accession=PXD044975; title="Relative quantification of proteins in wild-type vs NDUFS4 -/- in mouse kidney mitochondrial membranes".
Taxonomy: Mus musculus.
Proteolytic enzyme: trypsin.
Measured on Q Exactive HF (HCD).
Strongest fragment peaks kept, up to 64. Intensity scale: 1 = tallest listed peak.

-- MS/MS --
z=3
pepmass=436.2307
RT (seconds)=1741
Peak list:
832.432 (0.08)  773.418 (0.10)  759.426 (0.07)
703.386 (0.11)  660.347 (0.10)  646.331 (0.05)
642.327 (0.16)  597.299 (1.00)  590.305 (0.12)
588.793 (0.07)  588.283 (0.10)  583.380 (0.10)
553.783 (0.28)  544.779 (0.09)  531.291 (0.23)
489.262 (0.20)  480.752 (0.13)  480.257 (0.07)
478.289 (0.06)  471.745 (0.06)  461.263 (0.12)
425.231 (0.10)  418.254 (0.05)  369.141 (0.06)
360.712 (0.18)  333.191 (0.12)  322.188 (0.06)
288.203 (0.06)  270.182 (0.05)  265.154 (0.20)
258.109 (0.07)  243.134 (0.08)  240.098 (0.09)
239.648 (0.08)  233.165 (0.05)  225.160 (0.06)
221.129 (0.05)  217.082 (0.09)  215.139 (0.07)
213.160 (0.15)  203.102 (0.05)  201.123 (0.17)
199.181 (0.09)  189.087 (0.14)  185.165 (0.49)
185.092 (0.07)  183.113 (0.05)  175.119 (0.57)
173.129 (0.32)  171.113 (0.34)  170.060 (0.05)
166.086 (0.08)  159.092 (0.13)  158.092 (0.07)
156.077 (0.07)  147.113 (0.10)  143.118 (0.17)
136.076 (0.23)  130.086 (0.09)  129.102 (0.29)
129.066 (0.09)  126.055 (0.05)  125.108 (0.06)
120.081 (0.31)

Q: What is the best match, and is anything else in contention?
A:
1. LSEQELEFRR, 0.99

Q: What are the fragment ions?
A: 120.081 [imm. F], 158.092 [y1-NH3], 173.129 [a2], 175.119 [y1], 183.113 [b2-H2O], 189.087 [SE-CO internal], 201.123 [b2], 215.139 [EL-CO internal], 217.082 [SE internal], 239.648 [y3++], 240.098 [EQ-H2O internal], 243.134 [EL internal], 258.109 [EQ internal], 360.712 [y5++], 425.231 [y6++], 461.263 [y3-NH3], 478.289 [y3], 480.257 [y7-H2O++], 480.752 [y7-NH3++], 489.262 [y7++], 544.779 [y8-H2O++], 553.783 [y8++], 590.305 [y4-NH3], 597.299 [y9++], 703.386 [y5-NH3], 832.432 [y6-NH3]